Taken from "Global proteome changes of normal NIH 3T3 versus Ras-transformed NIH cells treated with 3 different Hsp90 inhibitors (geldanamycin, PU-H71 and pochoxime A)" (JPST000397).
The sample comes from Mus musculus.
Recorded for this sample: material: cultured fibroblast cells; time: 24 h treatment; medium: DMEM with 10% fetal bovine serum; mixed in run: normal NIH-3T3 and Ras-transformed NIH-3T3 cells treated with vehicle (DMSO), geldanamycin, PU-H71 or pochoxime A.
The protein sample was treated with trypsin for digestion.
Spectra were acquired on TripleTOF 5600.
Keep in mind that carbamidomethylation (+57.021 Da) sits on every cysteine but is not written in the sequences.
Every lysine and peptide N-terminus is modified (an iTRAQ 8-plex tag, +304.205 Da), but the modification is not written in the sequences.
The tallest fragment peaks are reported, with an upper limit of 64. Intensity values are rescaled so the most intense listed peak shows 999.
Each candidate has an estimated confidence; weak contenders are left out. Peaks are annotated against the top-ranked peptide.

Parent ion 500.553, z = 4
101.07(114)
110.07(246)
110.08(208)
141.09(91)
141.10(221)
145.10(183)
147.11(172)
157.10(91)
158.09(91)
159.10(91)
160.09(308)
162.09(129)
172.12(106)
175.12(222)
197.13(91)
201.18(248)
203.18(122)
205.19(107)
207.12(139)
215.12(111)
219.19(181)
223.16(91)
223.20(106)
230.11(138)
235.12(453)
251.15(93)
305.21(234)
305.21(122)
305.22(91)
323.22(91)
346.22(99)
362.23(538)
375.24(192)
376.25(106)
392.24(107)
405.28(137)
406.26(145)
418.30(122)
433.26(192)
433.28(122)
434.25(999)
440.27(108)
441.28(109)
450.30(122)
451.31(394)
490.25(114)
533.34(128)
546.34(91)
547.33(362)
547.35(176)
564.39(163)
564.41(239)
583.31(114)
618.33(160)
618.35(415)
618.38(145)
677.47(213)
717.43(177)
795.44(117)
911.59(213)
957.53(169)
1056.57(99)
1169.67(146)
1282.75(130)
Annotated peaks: 451.31 [y1 +K] | 564.41 [y2 +L] | 677.47 [y3 +L] | 911.59 [y5 +PH] | 434.25 [b1 +E] | 547.33 [b2 +L] | 618.38 [b3 +A] | 957.53 [b6-H2O] | 406.26 [a1] | 101.07 [imm Q] | 110.07 [imm H] | 305.21 [tag ion]
Likeliest peptide: ELATQQLPHLLK (confident)
Monoisotopic mass: 1998.2087 Da | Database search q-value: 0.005 | Protein match: Protein S100-A13 (S100a13, P97352) | Location: 40-51 | Precursor neutral mass: 1998.183 Da